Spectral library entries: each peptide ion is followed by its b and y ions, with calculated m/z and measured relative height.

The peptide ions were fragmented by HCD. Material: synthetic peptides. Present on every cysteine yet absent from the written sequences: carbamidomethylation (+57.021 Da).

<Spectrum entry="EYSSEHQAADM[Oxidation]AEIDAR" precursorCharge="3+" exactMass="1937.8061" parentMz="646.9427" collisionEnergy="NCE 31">
<productMz>175.119 237.637 246.156 293.113 361.183 411.195 468.708 474.267 559.723 603.310 672.304 674.347 733.279 780.341 821.382 823.857 861.337 905.389 932.374 936.409 1003.412 1007.446 1078.483 1118.438 1206.542</productMz>
<RelativeIntensity>0.08 0.01 1.00 0.08 0.26 0.06 0.02 0.45 0.03 0.58 0.07 0.59 0.03 0.06 0.10 0.26 0.02 0.02 0.04 0.09 0.05 0.06 0.06 0.07 0.03</RelativeIntensity>
<assignment>"y1" "y4 2+" "y2" "b2" "y3" "y7 2+" "y8 2+" "y4" "b10 2+" "y5" "y12 2+" "y6" "b6" "y14 2+" "y7" "y15 2+" "b7" "y16 2+" "b8" "y8" "b9" "y9" "y10" "b10" "y11"</assignment>
</Spectrum>

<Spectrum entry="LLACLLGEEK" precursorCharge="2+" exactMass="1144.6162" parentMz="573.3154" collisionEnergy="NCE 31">
<productMz>147.113 227.175 276.155 298.213 405.198 424.713 458.243 460.231 462.219 516.773 571.327 575.304 688.388 848.418 919.455 1032.539</productMz>
<RelativeIntensity>0.03 0.39 0.06 0.06 0.02 0.04 0.06 0.03 0.24 0.02 0.03 0.19 0.19 0.28 1.00 0.13</RelativeIntensity>
<assignment>"y1" "b2" "y2" "b3" "y3" "y7 2+" "b4" "y8 2+" "y4" "y9 2+" "b5" "y5" "y6" "y7" "y8" "y9"</assignment>
</Spectrum>

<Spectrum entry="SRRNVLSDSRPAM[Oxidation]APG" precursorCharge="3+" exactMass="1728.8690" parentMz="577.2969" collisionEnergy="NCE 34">
<productMz>173.092 200.624 244.129 257.646 363.722 464.752 586.318 779.399 802.388</productMz>
<RelativeIntensity>1.00 0.04 0.09 0.09 0.04 0.70 0.09 0.04 0.13</RelativeIntensity>
<assignment>"y2" "b3 2+" "y3" "b4 2+" "b6 2+" "b8 2+" "b10 2+" "b14 2+" "y8"</assignment>
</Spectrum>

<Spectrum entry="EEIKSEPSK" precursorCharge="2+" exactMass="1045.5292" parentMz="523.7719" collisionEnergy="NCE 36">
<productMz>147.113 234.145 259.092 331.198 338.187 372.177 394.729 460.240 547.272 587.304 675.367 716.346 788.451</productMz>
<RelativeIntensity>0.70 0.28 0.53 1.00 0.10 0.03 0.05 0.10 0.57 0.05 0.49 0.10 0.22</RelativeIntensity>
<assignment>"y1" "y2" "b2" "y3" "y6 2+" "b3" "y7 2+" "y4" "y5" "b5" "y6" "b6" "y7"</assignment>
</Spectrum>

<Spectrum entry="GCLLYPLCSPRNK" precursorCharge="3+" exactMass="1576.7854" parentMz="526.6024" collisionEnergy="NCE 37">
<productMz>147.113 218.059 261.156 331.143 381.190 417.257 437.732 444.228 486.258 514.310 567.790 601.342 607.291 624.332 659.326 761.372 874.456 971.509 1134.572</productMz>
<RelativeIntensity>0.06 0.72 0.04 0.18 0.08 0.02 0.11 0.02 1.00 0.18 0.25 0.30 0.01 0.01 0.01 0.76 0.38 0.75 0.09</RelativeIntensity>
<assignment>"y1" "b2" "y2" "b3" "y6 2+" "y3" "y7 2+" "b4" "y8 2+" "y4" "y9 2+" "y5" "b5" "y10 2+" "b11 2+" "y6" "y7" "y8" "y9"</assignment>
</Spectrum>

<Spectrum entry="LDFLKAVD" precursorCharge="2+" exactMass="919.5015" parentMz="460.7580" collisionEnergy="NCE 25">
<productMz>134.045 229.118 233.113 346.703 376.187 394.239 432.245 489.271 545.329 617.366 688.403 692.398 787.471 807.425</productMz>
<RelativeIntensity>0.24 0.71 0.04 0.17 0.17 0.04 0.36 0.03 0.29 0.03 0.16 1.00 0.19 0.58</RelativeIntensity>
<assignment>"y1" "b2" "y2" "y6 2+" "b3" "b7 2+" "y4" "b4" "y5" "b5" "b6" "y6" "b7" "y7"</assignment>
</Spectrum>

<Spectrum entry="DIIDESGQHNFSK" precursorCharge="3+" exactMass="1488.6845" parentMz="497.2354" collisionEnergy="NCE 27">
<productMz>147.113 229.118 234.145 381.213 409.201 452.717 495.256 517.239 574.752 631.294 632.315 760.374 817.395 904.427 1033.470 1148.497</productMz>
<RelativeIntensity>0.04 0.28 0.06 0.02 0.02 0.11 0.06 0.17 0.59 1.00 0.08 0.02 0.07 0.12 0.06 0.05</RelativeIntensity>
<assignment>"y1" "b2" "y2" "y3" "y7 2+" "y8 2+" "y4" "y9 2+" "y10 2+" "y11 2+" "y5" "y6" "y7" "y8" "y9" "y10"</assignment>
</Spectrum>

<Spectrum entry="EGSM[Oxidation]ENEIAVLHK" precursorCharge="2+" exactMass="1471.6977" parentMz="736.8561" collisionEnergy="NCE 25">
<productMz>147.113 187.071 284.172 397.256 421.139 496.324 567.361 600.308 643.824 663.803 672.335 680.445 793.267 809.488 906.351 923.531 977.388 1052.573 1076.456 1189.541 1326.599</productMz>
<RelativeIntensity>0.28 0.03 0.75 1.00 0.05 0.44 0.76 0.19 0.32 0.06 0.27 0.46 0.06 0.36 0.06 0.54 0.07 0.47 0.17 0.05 0.12</RelativeIntensity>
<assignment>"y1" "b2" "y2" "y3" "b4" "y4" "y5" "y10 2+" "y11 2+" "b12 2+" "y12 2+" "y6" "b7" "y7" "b8" "y8" "b9" "y9" "b10" "b11" "b12"</assignment>
</Spectrum>

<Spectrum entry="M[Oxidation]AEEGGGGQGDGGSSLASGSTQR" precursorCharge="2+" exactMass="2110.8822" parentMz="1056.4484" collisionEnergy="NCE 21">
<productMz>175.119 219.080 303.178 348.122 404.225 477.165 491.257 534.186 548.279 591.208 635.311 648.229 705.251 706.348 789.859 818.370 819.432 833.309 882.891 890.331 906.464 947.412 982.931 993.496 1005.358 1050.517 1062.379 1107.539 1119.401 1206.433 1222.566 1279.587 1293.465 1406.549 1464.667 1477.586 1521.689 1578.710 1621.640 1635.732 1708.672 1764.774 1937.778</productMz>
<RelativeIntensity>0.27 0.17 0.15 0.19 0.25 0.29 0.19 0.11 0.52 0.14 1.00 0.10 0.05 0.91 0.03 0.13 0.23 0.51 0.24 0.09 0.28 0.40 0.04 0.20 0.43 0.14 0.09 0.58 0.09 0.16 0.13 0.52 0.07 0.25 0.15 0.30 0.17 0.13 0.06 0.29 0.04 0.13 0.06</RelativeIntensity>
<assignment>"y1" "b2" "y2" "b3" "y3" "b4" "y4" "b5" "y5" "b6" "y6" "b7" "b8" "y7" "y18 2+" "y19 2+" "y8" "b9" "y20 2+" "b10" "y9" "y21 2+" "y22 2+" "y10" "b11" "y11" "b12" "y12" "b13" "b14" "y13" "y14" "b15" "b16" "y16" "b17" "y17" "y18" "b19" "y19" "b20" "y20" "b22"</assignment>
</Spectrum>

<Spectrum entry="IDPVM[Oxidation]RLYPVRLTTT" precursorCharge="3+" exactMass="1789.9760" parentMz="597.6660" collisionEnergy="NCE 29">
<productMz>120.066 221.113 229.118 394.237 421.234 502.765 591.346 610.362 683.879 690.414 728.376 733.413 781.940 787.467 839.453 950.531</productMz>
<RelativeIntensity>0.04 0.01 0.19 0.07 0.02 0.02 0.02 0.02 0.09 0.03 0.01 0.11 1.00 0.28 0.21 0.03</RelativeIntensity>
<assignment>"y1" "y2" "b2" "y7 2+" "b7 2+" "b8 2+" "y5" "y10 2+" "y11 2+" "y6" "b6" "y12 2+" "y13 2+" "y7" "y14 2+" "y8"</assignment>
</Spectrum>

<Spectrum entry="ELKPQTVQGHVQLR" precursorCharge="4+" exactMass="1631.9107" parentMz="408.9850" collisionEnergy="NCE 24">
<productMz>175.119 258.169 279.828 288.203 312.851 326.698 355.209 416.262 419.238 421.570 464.269 468.772 501.963 515.330 519.296 583.325 631.852 652.389 709.410 837.469</productMz>
<RelativeIntensity>0.05 0.04 0.03 0.08 0.07 0.27 0.42 0.27 1.00 0.08 0.34 0.64 0.04 0.24 0.41 0.03 0.14 0.11 0.24 0.08</RelativeIntensity>
<assignment>"y1" "y4 2+" "y7 3+" "y2" "y8 3+" "y5 2+" "y6 2+" "y3" "y7 2+" "y11 3+" "y12 3+" "y8 2+" "y13 3+" "y4" "y9 2+" "y10 2+" "y11 2+" "y5" "y6" "y7"</assignment>
</Spectrum>